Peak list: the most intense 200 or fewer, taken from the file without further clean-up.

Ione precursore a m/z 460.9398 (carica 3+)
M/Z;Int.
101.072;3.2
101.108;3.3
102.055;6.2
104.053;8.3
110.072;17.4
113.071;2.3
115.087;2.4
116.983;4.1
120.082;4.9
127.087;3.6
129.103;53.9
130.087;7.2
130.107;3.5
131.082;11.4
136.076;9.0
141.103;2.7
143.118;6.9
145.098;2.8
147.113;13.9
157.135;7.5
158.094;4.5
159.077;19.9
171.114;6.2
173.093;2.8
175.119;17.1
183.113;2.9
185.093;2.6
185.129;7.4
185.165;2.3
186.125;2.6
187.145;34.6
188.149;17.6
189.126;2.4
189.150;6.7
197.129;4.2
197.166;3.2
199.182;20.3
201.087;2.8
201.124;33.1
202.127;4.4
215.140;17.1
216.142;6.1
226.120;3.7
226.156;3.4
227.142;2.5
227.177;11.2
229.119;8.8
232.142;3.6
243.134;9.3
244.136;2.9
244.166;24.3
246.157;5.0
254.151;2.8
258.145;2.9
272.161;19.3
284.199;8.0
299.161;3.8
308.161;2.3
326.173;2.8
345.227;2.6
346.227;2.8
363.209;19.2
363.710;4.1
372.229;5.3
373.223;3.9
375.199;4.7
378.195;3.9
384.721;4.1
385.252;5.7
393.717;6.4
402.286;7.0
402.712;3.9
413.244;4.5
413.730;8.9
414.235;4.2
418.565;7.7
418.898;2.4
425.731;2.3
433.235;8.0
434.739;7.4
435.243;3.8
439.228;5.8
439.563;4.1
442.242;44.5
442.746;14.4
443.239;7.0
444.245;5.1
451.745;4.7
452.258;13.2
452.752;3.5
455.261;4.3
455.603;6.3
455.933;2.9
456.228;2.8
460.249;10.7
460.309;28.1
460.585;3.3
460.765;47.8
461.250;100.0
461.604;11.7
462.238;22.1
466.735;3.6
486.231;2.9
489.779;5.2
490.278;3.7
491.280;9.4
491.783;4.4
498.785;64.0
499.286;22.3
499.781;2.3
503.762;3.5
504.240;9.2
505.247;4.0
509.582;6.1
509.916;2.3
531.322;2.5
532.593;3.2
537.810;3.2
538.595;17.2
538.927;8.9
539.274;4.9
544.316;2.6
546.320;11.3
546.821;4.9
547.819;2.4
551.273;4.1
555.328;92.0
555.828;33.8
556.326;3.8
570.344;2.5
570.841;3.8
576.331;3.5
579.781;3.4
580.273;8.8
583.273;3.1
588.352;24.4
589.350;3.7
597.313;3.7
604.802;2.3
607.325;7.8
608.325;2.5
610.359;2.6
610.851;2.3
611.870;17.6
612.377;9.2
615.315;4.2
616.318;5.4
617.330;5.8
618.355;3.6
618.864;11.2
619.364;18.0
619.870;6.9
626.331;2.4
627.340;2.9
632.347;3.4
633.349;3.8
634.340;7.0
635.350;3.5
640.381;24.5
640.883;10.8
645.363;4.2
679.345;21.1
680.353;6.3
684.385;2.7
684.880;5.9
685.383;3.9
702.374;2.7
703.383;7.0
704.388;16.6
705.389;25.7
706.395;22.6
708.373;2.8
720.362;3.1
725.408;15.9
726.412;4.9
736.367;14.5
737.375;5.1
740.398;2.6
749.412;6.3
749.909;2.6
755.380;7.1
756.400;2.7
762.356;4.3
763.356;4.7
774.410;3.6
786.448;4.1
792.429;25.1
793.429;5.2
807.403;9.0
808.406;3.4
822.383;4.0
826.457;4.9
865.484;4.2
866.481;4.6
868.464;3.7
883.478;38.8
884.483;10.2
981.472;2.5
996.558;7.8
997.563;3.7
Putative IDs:
1. TGILIGTHGEVRK (secure)
Modifications: none
Elemental formula: C60H105N19O18
Theoretical neutral mass: 1379.7885 Da
Error: +6.6 ppm
Explained intensity: 44%
Bonds covered: 11 of 12
From protein: K Homology domain-containing protein (MMP0605, Q6LZL9)
Residues: 15-27
Precursor neutral mass: 1379.798 Da
Residues the ladder does not order: V11-R12
What each peak is:
mz,ion
555.328,y10^2
498.785,y9^2
129.103,y1-H2O
442.242,y8^2
883.478,y8
555.828,y10^2 iso1
201.124,internal EV-CO
640.381,y12^2
588.352,y5
244.166,a3
499.286,y9^2 iso1
199.182,internal IL-CO
159.077,b2
272.161,b3
363.209,y6^2
611.870,y11^2
110.072,imm H
725.408,y6
442.746,y8^2 iso1
147.113,y1
131.082,a2
546.320,y10-H2O^2
227.177,internal IL
640.883,y12^2 iso1
884.483,y8 iso1
612.377,y11^2 iso1
413.730,y7^2
229.119,internal EV
284.199,internal GIL
433.235,y8-H2O^2
996.558,y9
130.087,y1-NH3
402.286,y3
143.118,internal GI-CO
171.114,internal GI
102.055,imm E
489.779,y9-H2O^2
726.412,y6 iso1
546.821,y10-H2O^2 iso1
826.457,y7
202.127,internal EV-CO iso1
455.261,prec-NH3^3
414.235,y7^2 iso1
363.710,y6^2 iso1
556.326,y10^2 iso2
490.278,y9-H2O^2 iso1
997.563,y9 iso1
589.350,y5 iso1
130.107,y1-H2O iso1
101.108,imm K
254.151,b3-H2O
531.322,y4
570.344,y5-H2O
Probably mixed in: LAEYATPR (2+, m/z 460.75): y1 175.119, b2 185.129, y3 373.223, y5 607.325, y6 736.367, y7 807.403

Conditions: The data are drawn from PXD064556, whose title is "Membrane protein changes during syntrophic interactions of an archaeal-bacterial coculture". The study's record names Nitratidesulfovibrio vulgaris str. Hildenborough and Methanococcus maripaludis S2. Proteins were subjected to digestion with trypsin. Instrument used: Orbitrap Exploris 480. Fragmentation used: HCD.